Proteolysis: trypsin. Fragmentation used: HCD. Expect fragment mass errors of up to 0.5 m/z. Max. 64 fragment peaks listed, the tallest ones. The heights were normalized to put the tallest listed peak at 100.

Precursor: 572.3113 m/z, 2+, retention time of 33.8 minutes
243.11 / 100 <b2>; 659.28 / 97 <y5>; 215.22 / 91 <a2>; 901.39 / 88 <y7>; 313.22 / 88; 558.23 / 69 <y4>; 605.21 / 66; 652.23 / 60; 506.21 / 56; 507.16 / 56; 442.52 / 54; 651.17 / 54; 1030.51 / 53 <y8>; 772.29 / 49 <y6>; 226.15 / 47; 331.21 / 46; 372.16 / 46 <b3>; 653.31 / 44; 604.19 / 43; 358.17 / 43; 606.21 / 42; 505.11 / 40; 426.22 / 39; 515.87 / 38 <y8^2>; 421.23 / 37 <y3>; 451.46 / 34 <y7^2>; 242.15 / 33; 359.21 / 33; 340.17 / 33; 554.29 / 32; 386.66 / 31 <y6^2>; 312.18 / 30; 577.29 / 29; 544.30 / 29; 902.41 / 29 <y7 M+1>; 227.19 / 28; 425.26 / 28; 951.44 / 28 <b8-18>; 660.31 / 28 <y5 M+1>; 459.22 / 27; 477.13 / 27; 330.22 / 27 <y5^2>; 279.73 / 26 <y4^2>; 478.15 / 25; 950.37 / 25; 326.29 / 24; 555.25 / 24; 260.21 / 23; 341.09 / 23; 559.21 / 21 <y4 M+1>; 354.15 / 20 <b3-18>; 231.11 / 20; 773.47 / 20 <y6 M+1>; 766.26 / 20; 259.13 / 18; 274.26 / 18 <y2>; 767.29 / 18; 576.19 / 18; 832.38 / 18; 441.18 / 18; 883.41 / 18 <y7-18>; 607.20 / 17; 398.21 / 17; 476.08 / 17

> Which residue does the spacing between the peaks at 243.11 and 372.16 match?
With a residue mass of 129.04, glutamate (E) matches the gap of 129.05.

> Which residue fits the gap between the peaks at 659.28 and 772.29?
gap=113.01; residue=leucine or isoleucine (L/I); residue mass=113.08

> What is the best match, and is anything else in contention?
- LEELTHFVR: 99%

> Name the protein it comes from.
N-acetyl-S-alkylcysteine monooxygenase (cmoO, O34846), residues 135 to 143.

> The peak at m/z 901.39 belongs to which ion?
For m/z 901.39, the assignment is y7: the last 7 residues (ELTHFVR), charge 1+.

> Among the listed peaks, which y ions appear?
y2, y3, y4, y5, y6, y7 and y8.

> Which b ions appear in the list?
b2 and b3.